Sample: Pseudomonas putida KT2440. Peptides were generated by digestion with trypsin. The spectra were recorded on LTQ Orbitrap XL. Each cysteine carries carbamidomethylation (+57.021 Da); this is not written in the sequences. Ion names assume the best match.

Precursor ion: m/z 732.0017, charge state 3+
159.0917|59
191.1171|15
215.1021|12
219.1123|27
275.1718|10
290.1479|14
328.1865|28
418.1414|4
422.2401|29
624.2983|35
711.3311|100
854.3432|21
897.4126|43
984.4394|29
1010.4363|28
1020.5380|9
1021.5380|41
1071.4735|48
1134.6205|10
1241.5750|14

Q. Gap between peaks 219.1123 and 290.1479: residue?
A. The step is 71.0356; alanine (A) has residue mass 71.0371 and matches it.

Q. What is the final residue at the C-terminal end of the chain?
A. It is lysine (K).

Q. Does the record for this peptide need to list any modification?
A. None.

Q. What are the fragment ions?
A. imm(W) = 159.0917, a2 = 191.1171, b2 = 219.1123, y3 = 275.1718, b3 = 290.1479, internal CQE = 418.1414, y4 = 422.2401, y6 = 624.2983, y7 = 711.3311, b7 = 854.3432, y8 = 897.4126, y9 = 984.4394, b9 = 1010.4363, y10 = 1071.4735, y12 = 1241.5750

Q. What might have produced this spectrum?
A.
* FAAFCQEVGLSSWSSDFGAK (very high)